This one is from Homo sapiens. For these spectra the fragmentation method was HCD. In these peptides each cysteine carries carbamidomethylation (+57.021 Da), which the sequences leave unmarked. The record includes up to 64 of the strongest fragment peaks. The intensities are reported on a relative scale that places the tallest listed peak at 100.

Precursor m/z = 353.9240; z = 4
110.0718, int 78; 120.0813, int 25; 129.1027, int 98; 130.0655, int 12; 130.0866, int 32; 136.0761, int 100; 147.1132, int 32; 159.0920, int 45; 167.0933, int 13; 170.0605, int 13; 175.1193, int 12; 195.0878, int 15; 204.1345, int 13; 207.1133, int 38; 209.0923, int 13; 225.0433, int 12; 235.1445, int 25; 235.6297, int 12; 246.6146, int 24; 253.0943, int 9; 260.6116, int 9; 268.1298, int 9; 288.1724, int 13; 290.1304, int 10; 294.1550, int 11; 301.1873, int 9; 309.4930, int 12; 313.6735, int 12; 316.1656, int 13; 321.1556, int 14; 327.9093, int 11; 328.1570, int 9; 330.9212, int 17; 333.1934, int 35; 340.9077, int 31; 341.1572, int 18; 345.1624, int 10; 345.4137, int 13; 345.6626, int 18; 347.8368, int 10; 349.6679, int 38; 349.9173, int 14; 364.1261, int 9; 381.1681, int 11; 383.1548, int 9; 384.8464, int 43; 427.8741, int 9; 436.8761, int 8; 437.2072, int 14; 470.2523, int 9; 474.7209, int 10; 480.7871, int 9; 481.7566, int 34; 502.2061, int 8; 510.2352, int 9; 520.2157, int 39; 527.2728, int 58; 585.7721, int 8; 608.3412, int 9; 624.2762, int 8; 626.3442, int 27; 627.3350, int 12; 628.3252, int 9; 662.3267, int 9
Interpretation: NKEDHYVGHWK
Probability correct: 99%
PTMs: none; Chemical formula: C64H89N19O18; Backbone bonds with an ion: 9 of 10; Protein: Alsin (ALS2, Q96Q42); Protein positions: 1095-1105; Taxon: Homo sapiens
Assignments: imm. H (110.0718), y1-H2O (129.1027), y1-NH3 (130.0866), imm. Y (136.0761), y1 (147.1132), imm. W (159.0920), int GH-CO (167.0933), int GH (195.0878), y3 2+ (235.6297), int DH (253.0943), int VGH (294.1550), y7 3+ (309.4930), y5 2+ (313.6735), y2-NH3 (316.1656), y2 (333.1934), y8 3+ (347.8368), prec-NH3 4+ (349.6679), prec-NH3 4+ iso1 (349.9173), int GHW (381.1681), y3 (470.2523), int KEDH (510.2352), y4 (527.2728), y9 2+ (585.7721), b5 (624.2762), y5 (626.3442)